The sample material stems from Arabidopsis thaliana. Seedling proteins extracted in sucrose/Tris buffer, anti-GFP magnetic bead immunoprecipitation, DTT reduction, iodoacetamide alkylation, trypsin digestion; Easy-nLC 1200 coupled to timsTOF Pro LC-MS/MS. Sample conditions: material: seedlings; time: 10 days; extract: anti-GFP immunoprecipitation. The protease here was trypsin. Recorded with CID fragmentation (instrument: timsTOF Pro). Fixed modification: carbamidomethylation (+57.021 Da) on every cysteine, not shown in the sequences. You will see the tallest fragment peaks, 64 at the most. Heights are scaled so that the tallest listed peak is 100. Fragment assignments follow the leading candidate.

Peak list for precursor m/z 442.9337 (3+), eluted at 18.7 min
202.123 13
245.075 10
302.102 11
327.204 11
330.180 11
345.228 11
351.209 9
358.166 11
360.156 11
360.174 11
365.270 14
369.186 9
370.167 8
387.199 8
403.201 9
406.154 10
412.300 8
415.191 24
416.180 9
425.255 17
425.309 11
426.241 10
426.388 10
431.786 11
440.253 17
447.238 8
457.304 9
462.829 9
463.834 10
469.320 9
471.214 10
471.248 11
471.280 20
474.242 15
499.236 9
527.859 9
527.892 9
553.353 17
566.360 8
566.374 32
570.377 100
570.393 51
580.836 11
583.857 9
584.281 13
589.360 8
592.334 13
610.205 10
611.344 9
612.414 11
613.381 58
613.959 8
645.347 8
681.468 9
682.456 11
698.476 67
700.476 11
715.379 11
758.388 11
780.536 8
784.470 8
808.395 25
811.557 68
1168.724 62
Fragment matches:
* 570.377 = y5
* 811.557 = y7
* 698.476 = y6
* 1168.724 = y10
* 613.381 = y11++
* 553.353 = y5-NH3
* 425.255 = y4-NH3
* 302.102 = int GDE
* 471.248 = int DELL
* 345.228 = y3
* 358.166 = int DEL
* 462.829 = y8++
Leading candidate: TGDELLKKPVAR (very likely, 90%)
Molecular formula: C58H103N17O18 | Matched intensity: 41% | Bond coverage: 7 of 11 | Precursor neutral mass: 1325.779 Da | Order taken from the database: D3-E4, K8-P9, V10-R12